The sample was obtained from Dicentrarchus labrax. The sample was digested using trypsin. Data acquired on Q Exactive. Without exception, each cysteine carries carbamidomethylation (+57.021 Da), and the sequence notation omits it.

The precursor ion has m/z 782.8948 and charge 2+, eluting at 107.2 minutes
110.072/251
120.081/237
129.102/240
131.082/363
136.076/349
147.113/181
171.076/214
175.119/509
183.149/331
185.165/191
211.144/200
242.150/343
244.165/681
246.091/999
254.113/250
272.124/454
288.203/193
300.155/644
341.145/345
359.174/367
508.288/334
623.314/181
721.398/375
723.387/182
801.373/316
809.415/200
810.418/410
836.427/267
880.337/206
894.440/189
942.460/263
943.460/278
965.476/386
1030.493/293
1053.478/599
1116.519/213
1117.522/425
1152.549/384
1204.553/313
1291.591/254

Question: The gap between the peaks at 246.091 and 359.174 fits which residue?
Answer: The difference is 113.083, which corresponds to leucine or isoleucine (L/I), residue mass 113.084.

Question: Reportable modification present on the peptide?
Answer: No, none.

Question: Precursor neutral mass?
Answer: 1563.775 Da, obtained as 2 × (m/z − 1.00728).

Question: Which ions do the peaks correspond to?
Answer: 147.113: y1; 244.165: y2; 894.440: y7; 965.476: y8; 246.091: b2; 359.174: b3; 129.102: y1-H2O; 136.076: Imm-Y

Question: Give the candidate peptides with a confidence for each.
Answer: MNLQIAYNMEIPK
Confidence: 0.90
Further peaks fit a co-eluting peptide: ADLIVGCDGAFSAIR, 2+, precursor 782.89. Ions: 175.119: y1; 288.203: y2; 300.155: b3; 721.398: y7; 836.427: y8; 1053.478: y10; 1152.549: y11